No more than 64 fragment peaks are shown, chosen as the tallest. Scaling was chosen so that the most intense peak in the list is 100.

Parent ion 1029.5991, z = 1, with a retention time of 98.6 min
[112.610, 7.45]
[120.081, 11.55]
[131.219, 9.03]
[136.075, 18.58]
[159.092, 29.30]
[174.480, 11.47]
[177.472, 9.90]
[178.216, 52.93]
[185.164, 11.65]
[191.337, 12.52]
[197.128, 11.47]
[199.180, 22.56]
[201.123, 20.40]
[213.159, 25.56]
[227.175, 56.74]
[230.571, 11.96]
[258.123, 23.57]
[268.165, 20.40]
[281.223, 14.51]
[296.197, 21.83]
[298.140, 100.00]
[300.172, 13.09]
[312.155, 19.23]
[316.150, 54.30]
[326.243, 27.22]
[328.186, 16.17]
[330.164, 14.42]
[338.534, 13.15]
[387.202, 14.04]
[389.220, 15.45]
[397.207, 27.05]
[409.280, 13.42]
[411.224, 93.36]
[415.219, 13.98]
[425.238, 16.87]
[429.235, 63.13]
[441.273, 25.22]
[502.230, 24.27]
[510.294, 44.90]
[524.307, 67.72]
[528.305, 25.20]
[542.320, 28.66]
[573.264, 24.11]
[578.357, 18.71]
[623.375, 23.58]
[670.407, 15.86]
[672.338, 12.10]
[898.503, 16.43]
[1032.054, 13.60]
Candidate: ILVDTVWAL
Reliability: 70%
Next best: LVLDSIIWA [25%]
The fragments do not clearly separate these candidates.
Matched peaks for the first candidate: imm W 159.09; a2+ 199.18; b2+ 227.18; int VDT-H2O 298.14; int VDT 316.15; b3+ 326.24; int LVD 328.19; int TVW 387.20; y3+ 389.22; int VDTV 415.22; int LVDT 429.24; b4+ 441.27; int DTVW 502.23; b5-H2O+ 524.31; b5+ 542.32; b6-H2O+ 623.38; b8+ 898.50

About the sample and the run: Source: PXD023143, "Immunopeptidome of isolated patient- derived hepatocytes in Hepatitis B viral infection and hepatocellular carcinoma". Species: Homo sapiens. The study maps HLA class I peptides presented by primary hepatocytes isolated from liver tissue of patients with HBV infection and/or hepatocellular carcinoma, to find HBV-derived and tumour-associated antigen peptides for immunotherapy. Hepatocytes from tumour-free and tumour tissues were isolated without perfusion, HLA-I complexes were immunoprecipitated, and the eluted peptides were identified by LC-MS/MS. Experimental condition: extract: HLA-I bound peptides (immunoprecipitation). No protease was used to prepare these peptides. Spectra from Orbitrap Fusion Lumos, fragmentation method HCD.